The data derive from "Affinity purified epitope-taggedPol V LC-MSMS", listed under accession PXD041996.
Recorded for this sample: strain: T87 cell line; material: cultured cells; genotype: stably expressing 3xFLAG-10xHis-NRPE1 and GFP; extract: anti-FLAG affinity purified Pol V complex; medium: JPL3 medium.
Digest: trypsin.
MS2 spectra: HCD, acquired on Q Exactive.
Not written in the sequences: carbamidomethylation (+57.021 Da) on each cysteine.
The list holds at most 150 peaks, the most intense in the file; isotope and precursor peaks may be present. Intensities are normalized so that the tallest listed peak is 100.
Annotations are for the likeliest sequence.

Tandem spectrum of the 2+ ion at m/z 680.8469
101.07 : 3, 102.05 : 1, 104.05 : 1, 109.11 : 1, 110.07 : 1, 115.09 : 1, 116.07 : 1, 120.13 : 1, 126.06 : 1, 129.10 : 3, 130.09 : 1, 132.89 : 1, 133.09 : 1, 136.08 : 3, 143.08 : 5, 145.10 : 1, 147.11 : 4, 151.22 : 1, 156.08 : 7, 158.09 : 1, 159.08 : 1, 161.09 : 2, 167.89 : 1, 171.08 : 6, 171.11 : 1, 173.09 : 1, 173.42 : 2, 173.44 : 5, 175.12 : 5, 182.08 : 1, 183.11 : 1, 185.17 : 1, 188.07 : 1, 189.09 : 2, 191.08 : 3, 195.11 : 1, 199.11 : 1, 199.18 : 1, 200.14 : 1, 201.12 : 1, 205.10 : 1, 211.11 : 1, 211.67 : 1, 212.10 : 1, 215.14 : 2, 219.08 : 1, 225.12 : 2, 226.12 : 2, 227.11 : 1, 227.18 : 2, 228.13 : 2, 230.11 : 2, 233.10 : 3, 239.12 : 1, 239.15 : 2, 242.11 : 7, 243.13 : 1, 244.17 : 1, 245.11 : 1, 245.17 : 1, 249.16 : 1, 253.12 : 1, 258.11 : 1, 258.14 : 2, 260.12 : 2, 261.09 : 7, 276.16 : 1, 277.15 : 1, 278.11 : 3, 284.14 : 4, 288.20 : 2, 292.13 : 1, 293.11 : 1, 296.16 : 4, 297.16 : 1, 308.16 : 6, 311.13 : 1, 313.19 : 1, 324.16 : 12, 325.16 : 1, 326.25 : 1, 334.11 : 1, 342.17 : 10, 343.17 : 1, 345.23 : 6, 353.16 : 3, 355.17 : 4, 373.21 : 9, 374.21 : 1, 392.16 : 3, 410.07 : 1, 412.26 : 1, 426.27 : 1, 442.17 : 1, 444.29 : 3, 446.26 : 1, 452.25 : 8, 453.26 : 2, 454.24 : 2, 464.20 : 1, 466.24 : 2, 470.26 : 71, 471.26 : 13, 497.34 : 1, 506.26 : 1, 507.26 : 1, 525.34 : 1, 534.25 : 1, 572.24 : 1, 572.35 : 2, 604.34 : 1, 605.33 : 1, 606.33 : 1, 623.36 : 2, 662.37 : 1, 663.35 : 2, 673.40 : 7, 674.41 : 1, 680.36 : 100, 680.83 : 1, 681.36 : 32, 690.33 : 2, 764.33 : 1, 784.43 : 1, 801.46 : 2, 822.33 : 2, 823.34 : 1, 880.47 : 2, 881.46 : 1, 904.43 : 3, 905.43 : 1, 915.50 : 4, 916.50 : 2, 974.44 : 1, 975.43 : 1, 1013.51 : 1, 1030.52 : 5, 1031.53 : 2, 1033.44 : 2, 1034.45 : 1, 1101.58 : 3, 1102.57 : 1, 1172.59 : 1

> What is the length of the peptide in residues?
It has 13 residues.

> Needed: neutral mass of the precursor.
1359.679 Da, calculated as (m/z − 1.00728) × 2.

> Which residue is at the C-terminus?
That is arginine (R).

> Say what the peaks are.
ion	m/z
imm Q	101.07
y1-NH3	158.09
a2	161.09
b2-H2O	171.08
y1	175.12
b2	189.09
b3-H2O	242.11
b3	260.12
y2	288.20
y3	345.23
y4	444.29
y9-NH3^2	507.26
y5	572.35
y6	673.40
y7-NH3	784.43
y7	801.46
y8	915.50
y8+i	916.50
y9-NH3	1013.51
y9	1030.52
y9+i	1031.53
y10	1101.58
y11	1172.59

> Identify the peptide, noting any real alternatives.
STAADNQTQVGIR
Posterior probability: 0.99